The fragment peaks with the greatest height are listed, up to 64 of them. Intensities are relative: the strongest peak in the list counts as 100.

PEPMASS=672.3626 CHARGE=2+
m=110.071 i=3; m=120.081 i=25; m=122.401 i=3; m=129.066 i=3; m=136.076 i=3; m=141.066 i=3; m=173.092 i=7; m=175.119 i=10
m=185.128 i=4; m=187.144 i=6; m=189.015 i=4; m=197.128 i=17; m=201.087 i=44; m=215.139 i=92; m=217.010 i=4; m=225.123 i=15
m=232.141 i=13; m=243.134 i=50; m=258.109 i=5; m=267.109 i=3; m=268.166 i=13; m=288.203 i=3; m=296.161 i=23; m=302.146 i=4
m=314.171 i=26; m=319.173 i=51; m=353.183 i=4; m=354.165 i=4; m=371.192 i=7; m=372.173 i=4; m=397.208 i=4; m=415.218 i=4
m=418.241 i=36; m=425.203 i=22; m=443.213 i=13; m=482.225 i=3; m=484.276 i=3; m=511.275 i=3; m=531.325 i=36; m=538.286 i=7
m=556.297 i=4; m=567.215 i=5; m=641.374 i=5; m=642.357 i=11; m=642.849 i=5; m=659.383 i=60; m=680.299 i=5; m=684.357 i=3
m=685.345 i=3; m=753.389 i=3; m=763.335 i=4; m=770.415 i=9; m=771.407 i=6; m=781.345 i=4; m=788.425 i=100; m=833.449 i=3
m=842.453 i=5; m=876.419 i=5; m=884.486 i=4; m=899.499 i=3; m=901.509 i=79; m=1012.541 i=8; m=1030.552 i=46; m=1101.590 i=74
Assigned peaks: 173.092 (AE-CO internal), 175.119 (y1+), 185.128 (LA internal), 201.087 (AE internal), 215.139 (a2+), 225.123 (b2-H2O+), 232.141 (y2+), 243.134 (b2+), 258.109 (EQ internal), 296.161 (b3-H2O+), 302.146 (y3-NH3+), 314.171 (b3+), 319.173 (y3+), 353.183 (LEQ-H2O internal), 354.165 (ELE-H2O internal), 371.192 (LEQ internal), 372.173 (ELE internal), 415.218 (a4+), 418.241 (y4+), 425.203 (b4-H2O+), 443.213 (b4+), 484.276 (LEQL internal), 531.325 (y5+), 538.286 (b5-H2O+), 556.297 (b5+), 641.374 (y6-H2O+), 642.357 (y6-NH3+), 659.383 (y6+), 685.345 (b6+), 770.415 (y7-H2O+), 771.407 (y7-NH3+), 788.425 (y7+), 884.486 (y8-NH3+), 901.509 (y8+), 1012.541 (y9-H2O+), 1030.552 (y9+), 1101.590 (y10+)
Candidates, best first:
1. ELAELEQLVSGR (secure, 99%)
Modifications: none; Monoisotopic mass: 1342.7092 Da; Mass error: +1.0 ppm; Backbone bonds with an ion: 10 of 11; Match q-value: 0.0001; Observed mass: 1342.711 Da; Order taken from the database: E1-L2

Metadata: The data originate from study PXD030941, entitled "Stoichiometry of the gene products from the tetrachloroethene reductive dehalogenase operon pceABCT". Sample species: Dehalobacter restrictus. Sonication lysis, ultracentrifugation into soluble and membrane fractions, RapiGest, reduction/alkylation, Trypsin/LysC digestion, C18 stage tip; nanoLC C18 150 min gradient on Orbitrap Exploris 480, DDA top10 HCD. The enzyme used for digestion was trypsin. Instrument = Orbitrap Exploris 480; fragmentation = HCD.